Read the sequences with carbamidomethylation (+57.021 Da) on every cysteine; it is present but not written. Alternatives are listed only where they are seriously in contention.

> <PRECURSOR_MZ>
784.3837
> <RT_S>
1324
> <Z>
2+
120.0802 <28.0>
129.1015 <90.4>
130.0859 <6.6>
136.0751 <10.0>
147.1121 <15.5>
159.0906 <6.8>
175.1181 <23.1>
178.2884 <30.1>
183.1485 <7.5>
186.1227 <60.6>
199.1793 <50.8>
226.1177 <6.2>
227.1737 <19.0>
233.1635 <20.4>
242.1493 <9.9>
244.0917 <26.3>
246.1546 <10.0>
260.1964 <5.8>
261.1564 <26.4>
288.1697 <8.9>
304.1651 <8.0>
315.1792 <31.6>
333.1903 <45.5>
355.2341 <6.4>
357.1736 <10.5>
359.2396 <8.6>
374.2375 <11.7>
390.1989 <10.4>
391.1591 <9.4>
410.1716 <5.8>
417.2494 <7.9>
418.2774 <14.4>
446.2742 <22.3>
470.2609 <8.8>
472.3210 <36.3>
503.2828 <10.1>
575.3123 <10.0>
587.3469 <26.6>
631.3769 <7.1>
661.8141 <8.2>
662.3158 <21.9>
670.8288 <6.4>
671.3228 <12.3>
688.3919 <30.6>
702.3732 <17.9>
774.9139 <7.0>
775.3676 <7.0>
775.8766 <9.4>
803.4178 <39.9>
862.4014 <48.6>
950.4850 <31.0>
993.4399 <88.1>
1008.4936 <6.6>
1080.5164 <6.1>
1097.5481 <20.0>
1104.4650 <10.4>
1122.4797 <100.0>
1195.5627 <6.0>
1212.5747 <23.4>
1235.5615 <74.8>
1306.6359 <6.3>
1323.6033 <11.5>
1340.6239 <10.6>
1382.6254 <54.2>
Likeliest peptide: GKFLEMCDDLLAR [0.99]
Elemental formula: C67H110N18O21S2
Mass error: -0.4 ppm
Intensity explained: 53%
Bond coverage: 11 of 12
Order taken from the database: G1-K2
Peaks accounted for: 175.1181 is y1 +R; 246.1546 is y2 +A; 359.2396 is y3 +L; 472.3210 is y4 +L; 587.3469 is y5 +D; 702.3732 is y6 +D; 862.4014 is y7 +C; 993.4399 is y8 +M; 1122.4797 is y9 +E; 1235.5615 is y10 +L; 1382.6254 is y11 +F; 186.1227 is b2 +GK; 333.1903 is b3 +F; 446.2742 is b4 +L; 575.3123 is b5 +E; 661.8141 is b11^2+; 1104.4650 is y9-H2O; 315.1792 is b3-H2O; 418.2774 is a4; 775.3676 is prec-H2O^2+; 775.8766 is prec-NH3^2+; 390.1989 is internal FLE; 120.0802 is imm(F)
Looks chimeric with: LLQDFFNGKELNK, charge 2, m/z 783.42; its peaks: 147.1121 is y1; 227.1737 is b2; 261.1564 is y2; 355.2341 is b3; 374.2375 is y3; 470.2609 is b4; 503.2828 is y4; 631.3769 is y5; 688.3919 is y6

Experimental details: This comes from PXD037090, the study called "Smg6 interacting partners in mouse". The sample was obtained from Mus musculus. Conditions of this sample: material: chromatoid body from testis; genotype: control (Smg6 floxed, Ngn3-Cre negative); extract: DDX4 immunoprecipitation (chromatoid body isolation). The protease used was trypsin. Fragmentation: HCD; instrument: LTQ Orbitrap Elite.